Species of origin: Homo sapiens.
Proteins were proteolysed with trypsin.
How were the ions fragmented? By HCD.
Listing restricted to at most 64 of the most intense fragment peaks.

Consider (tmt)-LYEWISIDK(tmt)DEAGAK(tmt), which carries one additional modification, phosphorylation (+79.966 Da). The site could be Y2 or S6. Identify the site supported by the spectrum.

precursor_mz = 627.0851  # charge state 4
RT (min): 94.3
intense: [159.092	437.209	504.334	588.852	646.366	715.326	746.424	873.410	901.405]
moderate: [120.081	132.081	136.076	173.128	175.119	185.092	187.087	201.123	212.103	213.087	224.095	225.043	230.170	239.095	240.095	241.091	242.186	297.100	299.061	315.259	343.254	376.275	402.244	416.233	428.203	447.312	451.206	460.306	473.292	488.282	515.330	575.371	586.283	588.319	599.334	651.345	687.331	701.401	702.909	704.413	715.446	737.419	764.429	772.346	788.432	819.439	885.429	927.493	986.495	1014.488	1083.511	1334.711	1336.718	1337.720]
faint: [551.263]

It is Y2, and not S6, that fits b3 at 715.326, y10^2 at 746.424 and b4 at 901.405. The site is Y2: (tmt)-LY(ph)EWISIDK(tmt)DEAGAK(tmt).

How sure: near certain, 99%
Peak labels: y10^2 (746.424); b3 (715.326); b4 (901.405); imm W (159.092); y3 (504.334); y8^2 (646.366); y7^2 (588.852); a4 (873.410); intact tag (230.170); y1 (376.275); a3 (687.331); y4 (575.371); IS-CO internal (173.128); y9^2 (702.909); b2 (586.283); b6-H2O (1083.511); imm Y (136.076); b1 (343.254); y2 (447.312); y5 (704.413); DK(tmt)D internal (588.319); DK(tmt) internal (473.292); IS internal (201.123); b5 (1014.488); y10-H2O^2 (737.419); y6 (819.439); a5 (986.495); a1 (315.259); IDK(tmt)D internal (701.401)